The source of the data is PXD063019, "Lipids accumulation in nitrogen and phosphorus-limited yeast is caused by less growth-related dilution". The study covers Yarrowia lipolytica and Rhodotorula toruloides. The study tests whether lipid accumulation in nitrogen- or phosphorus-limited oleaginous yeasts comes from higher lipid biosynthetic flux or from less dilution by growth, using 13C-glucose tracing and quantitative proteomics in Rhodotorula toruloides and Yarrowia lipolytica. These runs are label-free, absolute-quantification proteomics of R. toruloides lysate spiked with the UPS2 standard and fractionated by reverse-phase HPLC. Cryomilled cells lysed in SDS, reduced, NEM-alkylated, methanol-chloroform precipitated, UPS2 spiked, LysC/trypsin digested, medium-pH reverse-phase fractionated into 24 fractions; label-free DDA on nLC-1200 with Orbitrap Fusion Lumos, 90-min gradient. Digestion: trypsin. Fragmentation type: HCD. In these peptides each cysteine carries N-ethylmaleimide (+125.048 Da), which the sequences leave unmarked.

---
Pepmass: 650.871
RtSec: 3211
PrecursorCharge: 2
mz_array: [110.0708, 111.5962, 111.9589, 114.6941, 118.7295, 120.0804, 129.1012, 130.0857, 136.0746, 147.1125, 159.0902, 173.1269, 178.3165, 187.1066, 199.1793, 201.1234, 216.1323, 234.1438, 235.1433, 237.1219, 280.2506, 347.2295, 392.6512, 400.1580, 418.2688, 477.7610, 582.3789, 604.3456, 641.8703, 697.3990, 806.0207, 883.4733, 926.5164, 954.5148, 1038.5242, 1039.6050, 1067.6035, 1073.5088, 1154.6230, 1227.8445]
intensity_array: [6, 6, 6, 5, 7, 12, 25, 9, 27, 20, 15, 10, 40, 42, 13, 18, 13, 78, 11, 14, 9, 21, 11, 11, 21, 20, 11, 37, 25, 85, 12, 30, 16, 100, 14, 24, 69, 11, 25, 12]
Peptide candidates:
  GRVVAVDWALSK (confidence 0.99)
Explained intensity: 71%
Cleavages seen: 6 of 11
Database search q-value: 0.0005
Order taken from the database: G1-V6
Peak annotations: 129.1012 is y1-H2O; 130.0857 is y1-NH3; 147.1125 is y1; 159.0902 is imm W; 173.1269 is LS-CO internal; 201.1234 is LS internal; 216.1323 is y2-H2O; 234.1438 is y2; 347.2295 is y3; 418.2688 is y4; 477.7610 is b9++; 582.3789 is b6; 604.3456 is y5; 641.8703 is precursor-H2O++; 697.3990 is b7; 883.4733 is b8; 926.5164 is a9; 954.5148 is b9; 1039.6050 is a10; 1067.6035 is b10; 1154.6230 is b11